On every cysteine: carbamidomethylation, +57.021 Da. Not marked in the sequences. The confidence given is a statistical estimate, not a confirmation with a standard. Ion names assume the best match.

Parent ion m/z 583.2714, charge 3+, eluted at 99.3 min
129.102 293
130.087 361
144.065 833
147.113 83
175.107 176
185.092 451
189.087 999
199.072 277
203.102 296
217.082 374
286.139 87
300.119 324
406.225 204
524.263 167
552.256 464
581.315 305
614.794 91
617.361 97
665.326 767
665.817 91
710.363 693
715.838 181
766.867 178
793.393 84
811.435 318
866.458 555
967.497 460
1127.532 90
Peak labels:
- 129.102: y1-H2O
- 130.087: y1-NH3
- 147.113: y1
- 175.107: internal TT-CO
- 185.092: internal TT-H2O
- 189.087: a2
- 199.072: b2-H2O
- 203.102: internal TT
- 217.082: b2
- 286.139: internal GVE
- 300.119: b3-H2O
- 581.315: y4
- 614.794: y10 2+
- 665.326: y11 2+
- 710.363: y5
- 715.838: y12 2+
- 866.458: y7
- 967.497: y8
- 1127.532: y9
Match: DTTTTTCTGVEMFRK 98%
PTMs: only the fixed ones
Formula: C71H118N20O27S2
Precursor mass error: +0.4 ppm
Explained intensity: 74%
Residues whose order the peaks leave open: D1-T2, G9-V10, M12-R14

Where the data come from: The sample comes from Pseudomonas putida KT2440. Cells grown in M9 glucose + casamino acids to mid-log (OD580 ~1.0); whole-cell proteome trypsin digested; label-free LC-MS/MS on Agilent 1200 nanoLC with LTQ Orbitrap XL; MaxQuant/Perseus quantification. Recorded for this sample: strain: PaW85 (KT2440 isogenic); material: whole cells; genotype: truA deletion; medium: M9 glucose + casamino acids; time: mid-log phase. Protease for the digest: trypsin. For these measurements the instrument was LTQ Orbitrap XL.